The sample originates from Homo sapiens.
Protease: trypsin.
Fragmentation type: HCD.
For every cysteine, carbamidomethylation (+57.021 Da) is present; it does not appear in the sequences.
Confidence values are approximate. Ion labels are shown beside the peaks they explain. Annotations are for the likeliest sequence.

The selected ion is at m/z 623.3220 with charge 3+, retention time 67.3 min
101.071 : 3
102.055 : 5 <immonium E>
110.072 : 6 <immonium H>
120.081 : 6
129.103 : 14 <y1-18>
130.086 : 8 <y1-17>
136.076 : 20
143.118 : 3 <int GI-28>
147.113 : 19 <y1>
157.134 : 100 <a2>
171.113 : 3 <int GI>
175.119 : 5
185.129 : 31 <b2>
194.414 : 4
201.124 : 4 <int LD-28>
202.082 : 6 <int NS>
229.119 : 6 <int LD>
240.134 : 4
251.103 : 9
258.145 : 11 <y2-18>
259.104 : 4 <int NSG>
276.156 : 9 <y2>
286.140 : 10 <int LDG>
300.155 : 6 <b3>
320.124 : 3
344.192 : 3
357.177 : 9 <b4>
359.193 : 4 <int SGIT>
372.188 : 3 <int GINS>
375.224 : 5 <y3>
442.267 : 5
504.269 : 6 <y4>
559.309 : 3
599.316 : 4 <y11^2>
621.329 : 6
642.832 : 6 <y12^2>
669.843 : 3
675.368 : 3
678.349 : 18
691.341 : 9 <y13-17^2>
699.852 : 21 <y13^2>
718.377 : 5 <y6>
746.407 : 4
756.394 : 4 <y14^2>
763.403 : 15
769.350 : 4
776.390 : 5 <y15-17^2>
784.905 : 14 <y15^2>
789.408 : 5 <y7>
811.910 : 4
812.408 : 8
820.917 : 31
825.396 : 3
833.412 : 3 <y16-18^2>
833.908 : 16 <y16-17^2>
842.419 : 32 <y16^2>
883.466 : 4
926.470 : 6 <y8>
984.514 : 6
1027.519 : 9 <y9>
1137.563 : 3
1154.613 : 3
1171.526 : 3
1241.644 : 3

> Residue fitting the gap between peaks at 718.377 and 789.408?
Measured gap 71.031 versus residue mass 71.037: a match to alanine (A).

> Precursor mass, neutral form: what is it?
Multiplying (m/z − 1.00728) by 3 gives a neutral mass of 1866.944 Da.

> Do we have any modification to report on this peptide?
The answer is yes: citrullination on R14.

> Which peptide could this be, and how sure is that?
ALDGINSGITHAGR(cit)EVEK
Probability: 99%

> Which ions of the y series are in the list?
y1, y2, y3, y4, y6, y7, y8, y9, y11, y12, y13, y14, y15 and y16.